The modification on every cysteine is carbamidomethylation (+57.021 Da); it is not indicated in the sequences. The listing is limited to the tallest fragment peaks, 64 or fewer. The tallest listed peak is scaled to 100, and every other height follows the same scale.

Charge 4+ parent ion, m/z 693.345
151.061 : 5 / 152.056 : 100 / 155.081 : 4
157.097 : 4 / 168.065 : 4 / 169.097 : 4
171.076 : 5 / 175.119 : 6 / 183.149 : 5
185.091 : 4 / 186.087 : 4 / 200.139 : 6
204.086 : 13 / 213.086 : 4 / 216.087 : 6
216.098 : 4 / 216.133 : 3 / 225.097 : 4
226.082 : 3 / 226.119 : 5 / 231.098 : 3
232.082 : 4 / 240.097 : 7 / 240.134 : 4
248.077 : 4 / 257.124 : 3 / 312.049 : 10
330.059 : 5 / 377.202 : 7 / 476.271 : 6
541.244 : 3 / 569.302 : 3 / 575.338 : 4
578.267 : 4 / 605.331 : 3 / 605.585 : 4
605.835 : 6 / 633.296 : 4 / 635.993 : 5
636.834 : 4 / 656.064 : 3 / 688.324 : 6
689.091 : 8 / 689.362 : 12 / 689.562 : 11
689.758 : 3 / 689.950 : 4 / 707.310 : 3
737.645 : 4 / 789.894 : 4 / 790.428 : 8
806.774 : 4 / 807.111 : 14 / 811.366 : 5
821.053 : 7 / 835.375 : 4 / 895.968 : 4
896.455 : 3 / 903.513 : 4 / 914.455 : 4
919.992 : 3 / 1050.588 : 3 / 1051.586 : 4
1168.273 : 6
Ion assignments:
| m/z | ion |
|---|---|
| 157.097 | a2 |
| 185.091 | b2 |
| 377.202 | y3 |
| 476.271 | y4 |
| 541.244 | b14(3+) |
| 575.338 | y5 |
| 578.267 | b6 |
| 689.091 | parent-17(4+) |
| 707.310 | b7 |
| 790.428 | y7 |
| 811.366 | b14(2+) |
| 835.375 | b8 |
| 895.968 | y15-17(2+) |
| 903.513 | y8 |
| 1050.588 | y9 |
| 1051.586 | y9 M+1 |
Plausible peptides:
1. PSHQGAEQQQQQHHVFISQVVTEK: probable, 90%
Molecular formula: C119H184N38O39
Matched intensity: 18%
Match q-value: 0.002
Peptide ends: one end was not made by the enzyme

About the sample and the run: The proteins underwent trypsin digestion. Spectra were acquired by HCD fragmentation.